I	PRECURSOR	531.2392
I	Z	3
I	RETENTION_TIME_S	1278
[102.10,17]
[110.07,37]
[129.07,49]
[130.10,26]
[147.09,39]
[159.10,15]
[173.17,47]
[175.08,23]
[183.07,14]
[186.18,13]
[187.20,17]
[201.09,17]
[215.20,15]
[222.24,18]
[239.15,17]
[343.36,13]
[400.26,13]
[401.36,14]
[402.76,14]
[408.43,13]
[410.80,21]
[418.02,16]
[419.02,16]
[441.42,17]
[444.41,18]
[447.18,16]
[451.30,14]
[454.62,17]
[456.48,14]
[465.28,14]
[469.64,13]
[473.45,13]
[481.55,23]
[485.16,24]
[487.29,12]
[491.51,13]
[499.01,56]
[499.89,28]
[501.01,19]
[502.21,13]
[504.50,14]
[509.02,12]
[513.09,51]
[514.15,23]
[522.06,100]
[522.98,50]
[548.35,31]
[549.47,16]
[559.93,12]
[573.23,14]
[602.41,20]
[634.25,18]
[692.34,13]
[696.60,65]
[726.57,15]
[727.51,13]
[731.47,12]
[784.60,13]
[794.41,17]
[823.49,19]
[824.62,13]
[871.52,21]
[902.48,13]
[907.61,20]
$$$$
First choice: M[+15.9949]AADVSVGGGESDQPR
Match confidence: 90%
Mods: oxidation on M1 | Monoisotopic mass: 1590.6944 Da | Matched intensity: 12% | Protein: Putative membrane protein (TGRH88_030000, A0A7J6K8N9) | Residues: 118-133 | Species: Toxoplasma gondii
Matched peaks: y_1+ at 175.08 | y_3+ at 400.26 | y_5+ at 602.41 | y_6+ at 731.47 | y_9+ at 902.48 | b_2++ at 110.07 | b_9++ at 402.76 | b_6-H2O+ at 573.23 | b_2-H2O+ or y_3++ at 201.09

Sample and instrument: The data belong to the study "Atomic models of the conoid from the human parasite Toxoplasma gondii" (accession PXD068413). Sampled organism(s): Toxoplasma gondii. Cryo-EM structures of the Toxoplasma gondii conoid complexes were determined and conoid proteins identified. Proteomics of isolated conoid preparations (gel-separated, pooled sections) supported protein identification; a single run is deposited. The proteins had been digested by trypsin. Instrument: Orbitrap Eclipse. Fragments were measured at unit resolution, so match them within 0.5 m/z.